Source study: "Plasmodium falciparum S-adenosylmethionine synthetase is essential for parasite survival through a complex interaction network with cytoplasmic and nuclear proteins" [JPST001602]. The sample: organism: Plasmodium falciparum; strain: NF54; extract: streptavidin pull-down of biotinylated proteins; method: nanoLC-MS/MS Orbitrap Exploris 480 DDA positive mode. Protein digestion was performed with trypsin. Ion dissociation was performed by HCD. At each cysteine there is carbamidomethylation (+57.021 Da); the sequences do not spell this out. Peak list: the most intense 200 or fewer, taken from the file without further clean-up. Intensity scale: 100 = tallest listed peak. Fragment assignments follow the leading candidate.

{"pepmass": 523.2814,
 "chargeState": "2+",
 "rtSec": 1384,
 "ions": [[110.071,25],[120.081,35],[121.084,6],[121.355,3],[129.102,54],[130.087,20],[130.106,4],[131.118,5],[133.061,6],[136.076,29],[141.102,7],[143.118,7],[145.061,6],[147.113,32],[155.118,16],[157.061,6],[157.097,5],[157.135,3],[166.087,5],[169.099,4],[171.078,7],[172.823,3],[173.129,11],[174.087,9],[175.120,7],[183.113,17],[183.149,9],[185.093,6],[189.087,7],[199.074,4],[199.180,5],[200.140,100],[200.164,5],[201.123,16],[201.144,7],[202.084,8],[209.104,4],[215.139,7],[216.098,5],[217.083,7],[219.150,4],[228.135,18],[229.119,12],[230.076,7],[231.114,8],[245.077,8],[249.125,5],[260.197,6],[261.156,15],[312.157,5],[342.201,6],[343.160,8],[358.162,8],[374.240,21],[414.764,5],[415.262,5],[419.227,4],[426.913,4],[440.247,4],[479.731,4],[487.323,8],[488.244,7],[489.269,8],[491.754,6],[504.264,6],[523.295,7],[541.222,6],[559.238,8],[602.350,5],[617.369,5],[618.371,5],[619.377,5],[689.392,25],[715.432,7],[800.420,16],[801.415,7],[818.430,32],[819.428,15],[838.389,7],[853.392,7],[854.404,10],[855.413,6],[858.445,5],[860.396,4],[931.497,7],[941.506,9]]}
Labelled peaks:
147.113 → y1 +K
260.197 → y2 +I
374.240 → y3 +N
489.269 → y4 +D
602.350 → y5 +I
689.392 → y6 +S
818.430 → y7 +E
931.497 → y8 +I
228.135 → b2 +NI
129.102 → y1-18
130.087 → y1-17
800.420 → y7-18
200.140 → a2
343.160 → int. IDN
130.106 → y1-18 M+1
201.144 → a2 M+1
819.428 → y7 M+1
Candidate peptides:
1. NIESIDNIK (confidence 0.99)
Mods: none
Calculated monoisotopic mass: 1044.5451 Da
Matched intensity: 42%
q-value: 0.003
Neutral mass: 1044.548 Da